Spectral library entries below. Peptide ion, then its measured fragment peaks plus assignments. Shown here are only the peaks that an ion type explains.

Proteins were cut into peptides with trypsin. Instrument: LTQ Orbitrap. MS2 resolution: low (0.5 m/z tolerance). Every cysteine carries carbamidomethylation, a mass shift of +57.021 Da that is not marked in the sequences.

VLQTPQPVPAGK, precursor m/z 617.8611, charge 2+
341.04	23	b3+
372.15	55	y4+
373.16	10	y4+ iso1
442.15	12	b4+
443.29	3	b4+ iso1
502.77	10	y10-H2O++
511.75	25	y10++
568.12	11	y6+
568.97	4	y6+ iso1
609.13	100	parent-H2O++
667.28	4	b6+
793.29	34	y8+
794.34	18	y8+ iso1
845.34	19	b8-H2O+
863.26	36	b8+
864.35	12	b8+ iso1
894.32	28	y9+
895.29	10	y9+ iso1
1022.50	5	y10+
1023.47	2	y10+ iso1
Conf.: secure, 99%